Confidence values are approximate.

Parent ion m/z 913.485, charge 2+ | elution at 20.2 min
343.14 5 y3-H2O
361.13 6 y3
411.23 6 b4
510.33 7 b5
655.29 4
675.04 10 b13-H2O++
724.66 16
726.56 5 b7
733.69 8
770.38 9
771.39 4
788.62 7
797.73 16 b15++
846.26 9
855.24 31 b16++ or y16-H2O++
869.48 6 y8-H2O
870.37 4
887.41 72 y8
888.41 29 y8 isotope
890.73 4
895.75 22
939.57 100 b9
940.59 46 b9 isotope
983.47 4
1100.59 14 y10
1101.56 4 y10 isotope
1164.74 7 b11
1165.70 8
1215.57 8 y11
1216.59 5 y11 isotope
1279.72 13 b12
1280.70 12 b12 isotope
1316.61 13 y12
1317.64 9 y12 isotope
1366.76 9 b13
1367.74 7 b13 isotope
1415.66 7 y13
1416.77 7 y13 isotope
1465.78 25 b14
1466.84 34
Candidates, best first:
1. VVIVVTDGRPQDSVQDV (very high, 99%)
Modifications: none; Chemical formula: C78H132N22O28; Calculated monoisotopic mass: 1824.9581 Da; Intensity explained: 78%; Backbone bonds with an ion: 10 of 16; Organism: Homo sapiens; Observed mass: 1824.955 Da; Specificity: one end was not made by the enzyme; Stretches of unproven order: V1-V4, G8-R9, P10-Q11, D16-V17

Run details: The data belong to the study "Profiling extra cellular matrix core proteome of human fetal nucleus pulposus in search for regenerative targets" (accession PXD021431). The specimen is from Homo sapiens. Experimental condition: material: nucleus pulposus tissue; extract: total protein (RIPA and 2% SDS), SDS-PAGE pre-fractionated. Digested with trypsin. MS instrument: LTQ Orbitrap Velos | fragmentation: CID. Fragment masses are of low resolution, good to about 0.5 m/z.